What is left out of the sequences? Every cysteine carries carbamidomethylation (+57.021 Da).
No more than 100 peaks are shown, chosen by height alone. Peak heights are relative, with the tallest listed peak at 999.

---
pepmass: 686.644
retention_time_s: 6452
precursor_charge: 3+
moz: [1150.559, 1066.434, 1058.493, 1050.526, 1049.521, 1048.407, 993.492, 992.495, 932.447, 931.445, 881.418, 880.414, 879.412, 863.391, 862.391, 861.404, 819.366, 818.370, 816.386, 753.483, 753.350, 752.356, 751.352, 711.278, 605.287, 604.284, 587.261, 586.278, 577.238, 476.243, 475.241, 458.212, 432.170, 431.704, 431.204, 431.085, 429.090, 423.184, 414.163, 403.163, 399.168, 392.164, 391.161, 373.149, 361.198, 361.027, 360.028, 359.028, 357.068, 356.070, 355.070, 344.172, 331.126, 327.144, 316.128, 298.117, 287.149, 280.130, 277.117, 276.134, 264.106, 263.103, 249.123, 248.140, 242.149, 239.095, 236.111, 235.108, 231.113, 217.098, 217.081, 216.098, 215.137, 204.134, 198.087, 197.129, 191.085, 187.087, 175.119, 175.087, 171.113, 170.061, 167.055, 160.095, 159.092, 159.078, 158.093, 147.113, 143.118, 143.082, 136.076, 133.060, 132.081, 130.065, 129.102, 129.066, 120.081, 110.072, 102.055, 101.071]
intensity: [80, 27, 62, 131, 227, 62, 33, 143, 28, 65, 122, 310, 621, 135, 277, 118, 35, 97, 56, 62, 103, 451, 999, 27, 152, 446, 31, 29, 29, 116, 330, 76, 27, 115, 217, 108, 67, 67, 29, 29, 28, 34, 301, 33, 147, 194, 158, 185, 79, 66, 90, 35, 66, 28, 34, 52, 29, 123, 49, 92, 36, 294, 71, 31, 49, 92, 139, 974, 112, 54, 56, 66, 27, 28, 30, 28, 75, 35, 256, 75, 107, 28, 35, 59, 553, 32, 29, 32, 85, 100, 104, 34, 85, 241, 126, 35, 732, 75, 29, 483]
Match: DFQWTDNTGLQFENWR isolated at M+1, very likely, 90%
Modifications: none; Formula: C93H125N25O29; Calculated mass: 2055.9075 Da; Intensity explained: 75%; Protein match: Neurocan core protein (NCAN, O14594); Order not shown by the fragments: D1-F2, T5-N7
Peak identities: 751.352 = y5; 235.108 = a2; 120.081 = immonium F; 879.412 = y6; 159.092 = immonium W; 101.071 = immonium Q; 752.356 = y5 iso1; 604.284 = y4; 475.241 = y3; 880.414 = y6 iso1; 391.161 = b3; 263.103 = b2; 862.391 = y6-NH3; 175.119 = y1; 1049.521 = y8; 431.204 = y6-H2O²⁺; 605.287 = y4 iso1; 361.198 = y2; 992.495 = y7; 236.111 = a2 iso1; 863.391 = y6-NH3 iso1; 1050.526 = y8 iso1; 881.418 = y6 iso2; 861.404 = y6-H2O; 476.243 = y3 iso1; 431.704 = y6-H2O²⁺ iso1; 171.113 = int(GL); 276.134 = int(FQ); 143.118 = int(GL-CO); 1150.559 = y9; 458.212 = y3-NH3; 249.123 = int(FE-CO); 331.126 = int(TDN); 216.098 = int(NT); 1048.407 = b9-NH3; 160.095 = immonium W iso1; 217.081 = int(TD); 277.117 = int(FE); 242.149 = int(LQ); 264.106 = b2 iso1; 344.172 = y2-NH3; 392.164 = b3 iso1; 993.492 = y7 iso1; 373.149 = b3-H2O; 159.078 = int(TG); 248.140 = int(FQ-CO); 587.261 = y4-NH3; 198.087 = int(NT-H2O); 158.093 = y1-NH3; 586.278 = y4-H2O; 102.055 = immonium E; 577.238 = b4; 403.163 = int(WTD); 432.170 = int(TDNT)

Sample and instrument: Species of origin: Homo sapiens. Sample details: material: cerebrospinal fluid; method: label-free nanoLC-MS/MS, Q Exactive DDA Top12. Acquired with HCD fragmentation.